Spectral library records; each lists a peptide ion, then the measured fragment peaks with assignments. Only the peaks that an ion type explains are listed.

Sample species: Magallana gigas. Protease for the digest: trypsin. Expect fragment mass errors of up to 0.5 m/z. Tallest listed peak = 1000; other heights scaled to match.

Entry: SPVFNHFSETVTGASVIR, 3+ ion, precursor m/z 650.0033
'387.30','132' <y3>
'474.37','160' <y4>
'545.33','179' <y5 or b5>
'573.90','309' <b10 2+>
'602.38','580' <y6>
'603.36','198' <y6 isotope>
'623.59','733' <b11 2+>
'665.03','450' <b12-H2O 2+>
'674.08','492' <b12 2+>
'703.44','1000' <y7>
'704.48','403' <y7 isotope>
'737.87','142' <b14 2+>
'781.70','204' <b15 2+>
'882.60','134' <y16 2+>
'887.62','118' <b17 2+>
ID confidence: 0.99

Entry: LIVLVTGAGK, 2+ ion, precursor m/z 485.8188
'199.18','220' <a2>
'227.22','296' <b2>
'326.28','148' <b3>
'332.30','98' <y4>
'372.84','117' <y8 2+>
'433.27','161' <y5>
'439.40','124' <b4>
'476.48','737' <precursor-H2O 2+>
'532.32','207' <y6>
'627.45','93' <y7-H2O>
'639.41','94' <b6>
'645.41','297' <y7>
'646.35','55' <y7 isotope>
'744.49','1000' <y8>
'745.47','95' <y8 isotope>
'767.49','61' <b8>
ID confidence: 0.99

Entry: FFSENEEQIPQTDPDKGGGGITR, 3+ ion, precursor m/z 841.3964
'428.33','146' <y4-H2O>
'587.42','58' <y12 2+>
'651.44','35' <y13 2+>
'700.04','1000' <y14 2+>
'737.21','100' <b6-NH3>
'745.48','39' <y8>
'756.49','180' <y15 2+>
'820.67','92' <y16 2+>
'831.74','84' <b14 2+>
'885.15','167' <y17 2+>
'949.67','121' <y18 2+>
'957.69','40' <y10>
'1006.69','174' <y19 2+>
'1071.09','123' <y20 2+>
'1107.47','68' <b9-NH3>
'1114.76','534' <y21 2+>
'1124.58','116' <b9>
'1125.55','44' <b9 isotope>
ID confidence: 0.99

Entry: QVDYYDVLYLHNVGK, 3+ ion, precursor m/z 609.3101
'472.44','161' <y8 2+>
'554.31','199' <y5>
'579.53','427' <y10 2+>
'661.04','1000' <y11 2+>
'667.44','235' <y6>
'742.56','430' <y12 2+>
'766.32','229' <b6-H2O>
'767.32','104' <b6-H2O isotope>
'800.05','825' <y13 2+>
'830.52','223' <y7>
'831.40','151' <y7 isotope>
ID confidence: 0.99